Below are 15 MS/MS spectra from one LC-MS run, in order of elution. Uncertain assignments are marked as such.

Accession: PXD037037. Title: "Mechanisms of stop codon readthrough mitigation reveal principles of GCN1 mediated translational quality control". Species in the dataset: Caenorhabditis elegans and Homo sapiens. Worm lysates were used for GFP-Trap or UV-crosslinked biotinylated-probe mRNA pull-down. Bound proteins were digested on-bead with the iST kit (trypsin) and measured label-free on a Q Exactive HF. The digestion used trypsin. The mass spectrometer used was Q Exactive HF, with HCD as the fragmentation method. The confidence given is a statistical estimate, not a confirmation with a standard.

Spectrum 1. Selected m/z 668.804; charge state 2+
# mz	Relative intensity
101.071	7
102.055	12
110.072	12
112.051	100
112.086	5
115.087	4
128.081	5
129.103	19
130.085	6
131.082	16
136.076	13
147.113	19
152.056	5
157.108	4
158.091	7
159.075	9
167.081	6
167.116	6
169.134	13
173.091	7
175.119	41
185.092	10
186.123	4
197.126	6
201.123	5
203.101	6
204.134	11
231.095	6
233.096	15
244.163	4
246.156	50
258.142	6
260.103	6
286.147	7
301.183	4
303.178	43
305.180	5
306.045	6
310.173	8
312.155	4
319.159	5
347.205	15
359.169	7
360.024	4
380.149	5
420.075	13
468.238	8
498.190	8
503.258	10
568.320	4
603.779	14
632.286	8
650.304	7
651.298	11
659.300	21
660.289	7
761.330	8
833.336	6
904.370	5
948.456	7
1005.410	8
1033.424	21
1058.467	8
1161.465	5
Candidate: EMSAREEAEQR selected as M+1 (0.99)
Matched intensity: 33%
Peak identities: 101.071 = imm Q, 102.055 = a1, 112.086 = imm R-17, 157.108 = y1-18, 158.091 = y1-17, 175.119 = y1, 233.096 = a2, 286.147 = y2-17, 303.178 = y2, 503.258 = y4, 603.779 = y10^2, 659.300 = parent-18^2, 761.330 = y6, 833.336 = b7, 904.370 = b8, 1033.424 = b9, 1058.467 = y9-17, 1161.465 = b10

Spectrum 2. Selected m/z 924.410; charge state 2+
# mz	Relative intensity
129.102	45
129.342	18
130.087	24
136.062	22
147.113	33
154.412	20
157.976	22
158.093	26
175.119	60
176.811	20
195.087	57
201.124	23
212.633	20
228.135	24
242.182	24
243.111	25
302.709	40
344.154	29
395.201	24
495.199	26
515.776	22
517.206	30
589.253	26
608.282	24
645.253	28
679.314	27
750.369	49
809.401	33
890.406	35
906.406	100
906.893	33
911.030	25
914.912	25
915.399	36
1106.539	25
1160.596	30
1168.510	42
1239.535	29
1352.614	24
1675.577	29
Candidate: HGQGDLASTDDSGVSSASR selected as M+1 (0.85)
Matched intensity: 34%
Peak identities: 158.093 = y1-17, 175.119 = y1, 195.087 = b2, 495.199 = b5, 608.282 = b6, 679.314 = b7, 750.369 = y8, 914.912 = parent-18^2, 915.399 = parent-17^2, 1168.510 = y12, 1239.535 = y13, 1352.614 = y14

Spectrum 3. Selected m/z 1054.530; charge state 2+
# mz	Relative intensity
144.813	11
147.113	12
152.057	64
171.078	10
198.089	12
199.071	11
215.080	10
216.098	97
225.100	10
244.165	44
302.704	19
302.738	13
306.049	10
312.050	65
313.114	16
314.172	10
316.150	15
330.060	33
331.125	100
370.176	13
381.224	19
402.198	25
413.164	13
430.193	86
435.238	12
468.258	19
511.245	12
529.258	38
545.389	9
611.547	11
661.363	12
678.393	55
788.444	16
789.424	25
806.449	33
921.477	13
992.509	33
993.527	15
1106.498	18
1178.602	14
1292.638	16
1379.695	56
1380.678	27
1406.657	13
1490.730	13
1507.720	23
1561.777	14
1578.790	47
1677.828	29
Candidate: NTDVVAQSNSVADQPISHPK selected as M+1 (0.99)
Matched intensity: 73%
Peak identities: 147.113 = y1, 198.089 = b2-18, 199.071 = b2-17, 216.098 = b2, 225.100 = SH internal, 244.165 = y2, 313.114 = b3-18, 314.172 = DVV internal, 316.150 = TDV internal, 331.125 = b3, 381.224 = y3, 402.198 = a4, 413.164 = b4-17, 430.193 = b4, 435.238 = PISH internal, 468.258 = y4, 511.245 = b5-18, 529.258 = b5, 661.363 = y6-17, 678.393 = y6, 788.444 = y7-18, 789.424 = y7-17, 806.449 = y7, 921.477 = y8, 992.509 = y9, 1178.602 = y11, 1292.638 = y12, 1379.695 = y13, 1490.730 = y14-17, 1507.720 = y14, 1561.777 = y15-17, 1578.790 = y15, 1677.828 = y16

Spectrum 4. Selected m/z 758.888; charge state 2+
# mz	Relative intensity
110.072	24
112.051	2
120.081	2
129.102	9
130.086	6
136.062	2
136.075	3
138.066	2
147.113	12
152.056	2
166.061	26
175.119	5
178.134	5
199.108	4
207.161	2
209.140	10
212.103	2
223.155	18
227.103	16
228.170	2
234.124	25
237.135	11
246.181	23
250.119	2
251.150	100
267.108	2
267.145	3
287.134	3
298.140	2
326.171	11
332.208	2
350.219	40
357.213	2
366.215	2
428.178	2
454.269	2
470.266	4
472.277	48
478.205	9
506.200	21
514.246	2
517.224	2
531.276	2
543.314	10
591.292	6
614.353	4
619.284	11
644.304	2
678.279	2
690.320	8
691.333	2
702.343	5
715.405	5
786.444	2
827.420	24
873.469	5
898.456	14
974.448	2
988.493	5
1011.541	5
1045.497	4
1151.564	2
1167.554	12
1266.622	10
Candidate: not identified

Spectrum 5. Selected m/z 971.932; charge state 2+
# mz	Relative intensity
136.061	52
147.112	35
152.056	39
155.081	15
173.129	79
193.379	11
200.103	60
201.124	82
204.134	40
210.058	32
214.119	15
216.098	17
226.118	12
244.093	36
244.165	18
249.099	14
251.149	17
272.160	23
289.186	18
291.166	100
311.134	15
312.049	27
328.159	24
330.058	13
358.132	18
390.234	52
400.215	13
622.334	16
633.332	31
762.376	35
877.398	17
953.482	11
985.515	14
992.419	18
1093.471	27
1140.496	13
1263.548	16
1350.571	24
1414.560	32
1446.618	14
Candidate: SLAQQSSM[+15.9949]TDDEGWVSGK selected as M+1 (0.99)
Matched intensity: 65%
Peak identities: 147.112 = y1, 173.129 = a2, 200.103 = AQ internal, 201.124 = b2, 204.134 = y2, 216.098 = QS internal, 244.165 = a3, 272.160 = b3, 291.166 = y3, 328.159 = AQQ internal, 390.234 = y4, 400.215 = b4, 633.332 = y6, 762.376 = y7, 877.398 = y8, 992.419 = y9, 1093.471 = y10, 1263.548 = y12-64, 1350.571 = y13-64, 1414.560 = y13

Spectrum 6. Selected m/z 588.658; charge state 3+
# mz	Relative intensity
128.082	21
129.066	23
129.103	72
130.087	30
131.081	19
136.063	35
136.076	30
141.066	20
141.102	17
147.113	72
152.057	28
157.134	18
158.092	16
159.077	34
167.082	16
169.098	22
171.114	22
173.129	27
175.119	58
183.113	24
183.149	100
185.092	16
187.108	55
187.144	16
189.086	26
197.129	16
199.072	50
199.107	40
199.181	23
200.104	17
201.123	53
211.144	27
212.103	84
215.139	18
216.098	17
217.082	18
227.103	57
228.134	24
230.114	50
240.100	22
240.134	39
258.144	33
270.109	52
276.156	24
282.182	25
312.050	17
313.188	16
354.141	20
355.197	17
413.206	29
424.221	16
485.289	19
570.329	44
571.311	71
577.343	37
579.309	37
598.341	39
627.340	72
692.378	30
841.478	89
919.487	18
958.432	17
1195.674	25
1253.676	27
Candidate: ASAAPIPEK[+58.0055]PEIQVQK (0.30)
Peak identities: 129.103 = y1-18, 130.087 = y1-17, 131.081 = a2, 141.066 = b2-18, 147.113 = y1, 159.077 = b2, 212.103 = b3-18, 230.114 = b3, 240.134 = AAP internal, 258.144 = y2-17, 282.182 = API internal, 413.206 = PEK[+58.0055] internal, 627.340 = y10^2, 841.478 = y7, 1253.676 = y10

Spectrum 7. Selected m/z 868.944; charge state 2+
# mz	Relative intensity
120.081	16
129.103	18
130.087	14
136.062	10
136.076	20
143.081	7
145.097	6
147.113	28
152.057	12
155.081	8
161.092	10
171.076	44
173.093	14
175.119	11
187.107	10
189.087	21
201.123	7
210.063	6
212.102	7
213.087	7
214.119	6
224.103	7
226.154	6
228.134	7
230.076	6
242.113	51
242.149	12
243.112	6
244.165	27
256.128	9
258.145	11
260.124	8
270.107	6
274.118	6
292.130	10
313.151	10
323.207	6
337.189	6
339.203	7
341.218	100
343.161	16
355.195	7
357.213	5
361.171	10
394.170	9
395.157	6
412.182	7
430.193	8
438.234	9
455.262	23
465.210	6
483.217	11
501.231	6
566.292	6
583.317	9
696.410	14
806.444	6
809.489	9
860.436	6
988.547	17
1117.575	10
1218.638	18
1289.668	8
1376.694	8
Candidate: no confident match

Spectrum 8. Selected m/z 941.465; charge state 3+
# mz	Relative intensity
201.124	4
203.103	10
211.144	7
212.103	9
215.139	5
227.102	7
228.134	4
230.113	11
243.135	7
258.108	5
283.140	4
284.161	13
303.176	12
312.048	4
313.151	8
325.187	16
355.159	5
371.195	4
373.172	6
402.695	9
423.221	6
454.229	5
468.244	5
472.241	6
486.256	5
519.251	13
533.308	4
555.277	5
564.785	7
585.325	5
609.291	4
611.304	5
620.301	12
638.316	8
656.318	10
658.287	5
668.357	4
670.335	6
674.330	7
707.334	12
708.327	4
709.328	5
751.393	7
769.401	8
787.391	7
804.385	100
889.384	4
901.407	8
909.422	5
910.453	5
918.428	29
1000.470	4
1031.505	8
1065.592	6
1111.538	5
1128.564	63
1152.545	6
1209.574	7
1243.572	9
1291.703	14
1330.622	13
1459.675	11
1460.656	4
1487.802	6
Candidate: TTVSTTTIVGATTQESDPLNPSTSEQR selected as M+1 (0.90)
Matched intensity: 66%
Peak identities: 201.124 = TV internal, 203.103 = b2, 211.144 = PL internal, 212.103 = NP internal, 215.139 = TI internal, 228.134 = LN internal, 230.113 = TQ internal, 258.108 = QE internal, 284.161 = b3-18, 303.176 = y2, 325.187 = PLN internal, 371.195 = b4-18, 373.172 = PSTS internal, 402.695 = y7^2, 472.241 = b5-18, 519.251 = y4, 564.785 = y10^2, 620.301 = y5, 674.330 = b7-18, 707.334 = y6, 804.385 = y7, 901.407 = y8-17, 918.428 = y8, 1000.470 = y19-17^2, 1031.505 = y9, 1111.538 = y10-17, 1128.564 = y10, 1330.622 = y12, 1459.675 = y13

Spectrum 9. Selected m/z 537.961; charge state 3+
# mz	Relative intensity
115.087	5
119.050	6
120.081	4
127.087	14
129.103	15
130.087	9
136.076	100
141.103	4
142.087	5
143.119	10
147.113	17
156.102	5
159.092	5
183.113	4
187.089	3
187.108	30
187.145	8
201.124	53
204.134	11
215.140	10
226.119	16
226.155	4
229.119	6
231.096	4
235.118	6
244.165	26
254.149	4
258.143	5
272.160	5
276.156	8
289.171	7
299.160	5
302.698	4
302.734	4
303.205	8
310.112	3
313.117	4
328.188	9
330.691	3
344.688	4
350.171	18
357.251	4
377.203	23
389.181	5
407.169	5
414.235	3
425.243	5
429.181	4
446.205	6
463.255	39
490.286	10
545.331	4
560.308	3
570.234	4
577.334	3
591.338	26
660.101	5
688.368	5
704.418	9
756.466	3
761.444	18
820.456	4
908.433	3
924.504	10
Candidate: YK[+58.0055]IPQYGITLTEK (0.75)
Peak identities: 129.103 = y1-18, 130.087 = y1-17, 136.076 = imm Y, 147.113 = y1, 187.145 = IT-28 internal, 215.140 = IT internal, 226.119 = PQ internal, 231.096 = TE internal, 254.149 = GIT-18 internal, 258.143 = y2-18, 272.160 = GIT internal, 276.156 = y2, 344.688 = b5^2, 350.171 = b2, 377.203 = y3, 389.181 = PQY internal, 446.205 = PQYG internal, 463.255 = b3, 490.286 = y4, 560.308 = b4, 591.338 = y5, 688.368 = b5, 704.418 = y6, 761.444 = y7, 924.504 = y8

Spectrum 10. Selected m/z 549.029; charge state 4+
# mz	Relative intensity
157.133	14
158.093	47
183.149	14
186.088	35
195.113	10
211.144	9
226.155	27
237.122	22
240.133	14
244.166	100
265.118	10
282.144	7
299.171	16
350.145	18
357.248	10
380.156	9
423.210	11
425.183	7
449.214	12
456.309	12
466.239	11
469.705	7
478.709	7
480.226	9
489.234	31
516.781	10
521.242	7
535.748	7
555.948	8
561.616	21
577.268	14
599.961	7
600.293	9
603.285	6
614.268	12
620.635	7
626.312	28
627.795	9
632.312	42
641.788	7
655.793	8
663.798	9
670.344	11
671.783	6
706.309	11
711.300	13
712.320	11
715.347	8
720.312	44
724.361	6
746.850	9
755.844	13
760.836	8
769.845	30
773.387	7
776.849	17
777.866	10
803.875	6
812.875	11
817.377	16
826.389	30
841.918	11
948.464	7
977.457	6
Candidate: NALPDHVQIVEPQEEVLPK, carrying a calcium ion in place of two protons (+37.947 Da) at an undetermined site (0.90)
Peak identities: 158.093 = a2, 186.088 = b2, 226.155 = y2-18, 244.166 = y2, 282.144 = b3-17, 299.171 = b3, 350.145 = PDH internal, 357.248 = y3, 449.214 = PDHV internal, 480.226 = y8-18^2, 489.234 = y8^2, 561.616 = y14^3, 577.268 = PDHVQ internal, 599.961 = y15^3, 600.293 = y15^3 iso1, 603.285 = y10^2, 632.312 = y16^3, 715.347 = y12-17^2, 773.387 = y13^2, 841.918 = y14^2, 977.457 = y8

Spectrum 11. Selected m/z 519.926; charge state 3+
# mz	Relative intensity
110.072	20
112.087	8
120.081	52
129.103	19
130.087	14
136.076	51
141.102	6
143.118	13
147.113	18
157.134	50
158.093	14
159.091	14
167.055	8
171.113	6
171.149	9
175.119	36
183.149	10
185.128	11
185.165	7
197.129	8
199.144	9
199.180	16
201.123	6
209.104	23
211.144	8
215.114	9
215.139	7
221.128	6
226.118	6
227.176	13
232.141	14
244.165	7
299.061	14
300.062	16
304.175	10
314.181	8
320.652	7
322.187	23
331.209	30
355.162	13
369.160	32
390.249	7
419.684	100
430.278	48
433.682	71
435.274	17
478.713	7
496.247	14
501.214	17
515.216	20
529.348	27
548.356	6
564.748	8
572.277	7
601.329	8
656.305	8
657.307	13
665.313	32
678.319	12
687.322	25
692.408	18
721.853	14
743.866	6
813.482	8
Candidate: ALGETLNEYVVVGR with a calcium ion in place of two protons (+37.947 Da); the site is not settled (0.90)
Peak identities: 112.087 = imm R-17, 136.076 = imm Y, 157.134 = a2, 158.093 = y1-17, 175.119 = y1, 185.128 = b2, 215.114 = y2-17, 232.141 = y2, 314.181 = y3-17, 331.209 = y3, 430.278 = y4, 478.713 = y8-17^2, 496.247 = y13^3, 529.348 = y5, 678.319 = y12-18^2, 687.322 = y12^2, 692.408 = y6, 743.866 = y13^2

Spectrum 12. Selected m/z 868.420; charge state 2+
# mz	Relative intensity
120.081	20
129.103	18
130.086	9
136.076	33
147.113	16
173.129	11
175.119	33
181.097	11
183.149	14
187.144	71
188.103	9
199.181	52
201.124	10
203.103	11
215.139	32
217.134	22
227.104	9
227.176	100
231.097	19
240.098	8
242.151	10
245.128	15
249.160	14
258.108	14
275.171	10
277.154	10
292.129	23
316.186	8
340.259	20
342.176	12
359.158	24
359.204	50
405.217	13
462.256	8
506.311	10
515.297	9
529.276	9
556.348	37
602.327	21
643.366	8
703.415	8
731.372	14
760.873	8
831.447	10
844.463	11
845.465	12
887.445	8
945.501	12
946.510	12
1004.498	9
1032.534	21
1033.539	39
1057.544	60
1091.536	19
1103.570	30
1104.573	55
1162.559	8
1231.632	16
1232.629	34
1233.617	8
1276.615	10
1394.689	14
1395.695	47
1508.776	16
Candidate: NTPFNASDDAFPALGAK (0.90)
Matched intensity: 14%
Peak identities: 120.081 = imm F, 129.103 = y1-18, 130.086 = y1-17, 147.113 = y1, 188.103 = a2, 201.124 = y2-17, 275.171 = y3, 556.348 = y6, 703.415 = y7, 760.873 = y15^2, 1004.498 = y10, 1091.536 = y11, 1162.559 = y12, 1276.615 = y13

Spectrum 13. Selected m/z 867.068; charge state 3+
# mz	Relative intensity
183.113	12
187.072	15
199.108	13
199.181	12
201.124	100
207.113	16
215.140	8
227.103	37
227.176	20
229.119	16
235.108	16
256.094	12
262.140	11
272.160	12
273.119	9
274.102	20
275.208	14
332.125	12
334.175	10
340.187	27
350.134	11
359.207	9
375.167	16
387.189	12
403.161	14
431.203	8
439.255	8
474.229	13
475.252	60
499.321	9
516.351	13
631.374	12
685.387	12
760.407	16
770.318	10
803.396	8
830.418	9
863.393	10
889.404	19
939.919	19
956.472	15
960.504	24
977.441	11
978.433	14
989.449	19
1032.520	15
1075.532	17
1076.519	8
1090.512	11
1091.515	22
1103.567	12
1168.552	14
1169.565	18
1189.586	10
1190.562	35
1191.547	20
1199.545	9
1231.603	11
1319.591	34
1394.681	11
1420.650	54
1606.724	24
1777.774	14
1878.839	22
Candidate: SIADSFVTGNWTEDDAEEDQLKK selected as M+1 (0.99)
Matched intensity: 55%
Peak identities: 183.113 = b2-18, 187.072 = AD internal, 201.124 = b2, 207.113 = SF-28 internal, 235.108 = SF internal, 256.094 = ADS-18 internal, 272.160 = b3, 273.119 = TGN internal, 274.102 = ADS internal, 275.208 = y2, 332.125 = DSF-18 internal, 334.175 = SFV internal, 350.134 = DSF internal, 387.189 = b4, 499.321 = y4-17, 516.351 = y4, 631.374 = y5, 760.407 = y6, 803.396 = b8-18, 889.404 = y15^2, 939.919 = y16^2, 960.504 = y8, 989.449 = y17^2, 1075.532 = y9, 1190.562 = y10, 1199.545 = y21^2, 1319.591 = y11, 1420.650 = y12, 1606.724 = y13, 1777.774 = y15, 1878.839 = y16

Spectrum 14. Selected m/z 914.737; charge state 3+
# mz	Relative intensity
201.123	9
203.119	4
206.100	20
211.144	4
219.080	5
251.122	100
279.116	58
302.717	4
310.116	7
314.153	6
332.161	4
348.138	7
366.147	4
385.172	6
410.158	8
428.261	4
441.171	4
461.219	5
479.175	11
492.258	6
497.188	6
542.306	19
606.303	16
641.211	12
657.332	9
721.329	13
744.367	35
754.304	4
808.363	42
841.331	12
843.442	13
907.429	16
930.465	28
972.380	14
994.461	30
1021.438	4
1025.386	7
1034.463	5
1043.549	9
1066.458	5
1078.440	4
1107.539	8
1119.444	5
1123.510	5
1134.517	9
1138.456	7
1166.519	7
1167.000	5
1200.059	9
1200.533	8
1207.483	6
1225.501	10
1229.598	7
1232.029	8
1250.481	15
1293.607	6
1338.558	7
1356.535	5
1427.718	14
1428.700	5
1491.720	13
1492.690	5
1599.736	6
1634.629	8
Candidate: MFMSISDEHGDPTGELSVSDNGLM[+15.9949]R selected as M+1 (0.99)
Matched intensity: 74%
Peak identities: 201.123 = SI internal, 219.080 = MS internal, 251.122 = a2, 279.116 = b2, 310.116 = HGD internal, 314.153 = MSI-18 internal, 332.161 = MSI internal, 348.138 = FMS-18 internal, 366.147 = FMS internal, 385.172 = PTGE internal, 410.158 = b3, 428.261 = y4-64, 479.175 = b4-18, 492.258 = y4, 497.188 = b4, 542.306 = y5-64, 606.303 = y5, 657.332 = y6-64, 721.329 = y6, 744.367 = y7-64, 808.363 = y7, 907.429 = y8, 930.465 = y9-64, 994.461 = y9, 1034.463 = y20-64^2, 1043.549 = y10-64, 1066.458 = y20^2, 1078.440 = b9, 1107.539 = y10, 1134.517 = y22-64^2, 1166.519 = y22^2, 1232.029 = y23^2, 1250.481 = b11, 1293.607 = y12, 1427.718 = y14-64, 1491.720 = y14, 1634.629 = b15

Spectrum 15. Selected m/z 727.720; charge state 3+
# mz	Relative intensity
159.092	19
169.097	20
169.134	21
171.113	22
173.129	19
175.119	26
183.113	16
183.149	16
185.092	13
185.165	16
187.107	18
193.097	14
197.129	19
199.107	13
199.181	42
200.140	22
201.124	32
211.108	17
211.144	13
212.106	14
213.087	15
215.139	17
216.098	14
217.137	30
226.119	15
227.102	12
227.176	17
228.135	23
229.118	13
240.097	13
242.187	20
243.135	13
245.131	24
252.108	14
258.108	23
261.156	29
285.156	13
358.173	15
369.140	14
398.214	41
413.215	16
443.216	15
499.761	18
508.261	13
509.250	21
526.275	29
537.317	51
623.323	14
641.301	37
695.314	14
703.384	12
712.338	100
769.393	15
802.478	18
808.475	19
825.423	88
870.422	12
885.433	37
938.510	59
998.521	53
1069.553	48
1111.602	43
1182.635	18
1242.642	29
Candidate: LKQEQEELLMLLADQHNK selected as M+1 (0.99)
Matched intensity: 60%
Peak identities: 199.181 = LL-28 internal, 215.139 = EL-28 internal, 217.137 = LM-28 internal, 227.176 = LL internal, 240.097 = QE-18 internal, 242.187 = b2, 243.135 = EL internal, 245.131 = LM internal, 252.108 = HN internal, 258.108 = QE internal, 261.156 = y2, 398.214 = y3, 413.215 = y7^2, 443.216 = b7^2, 499.761 = b8^2, 508.261 = y4-18, 509.250 = y4-17, 526.275 = y4, 641.301 = y5, 695.314 = y6-17, 712.338 = y6, 825.423 = y7, 885.433 = b7, 938.510 = y8, 998.521 = b8, 1069.553 = y9, 1111.602 = b9, 1182.635 = y10, 1242.642 = b10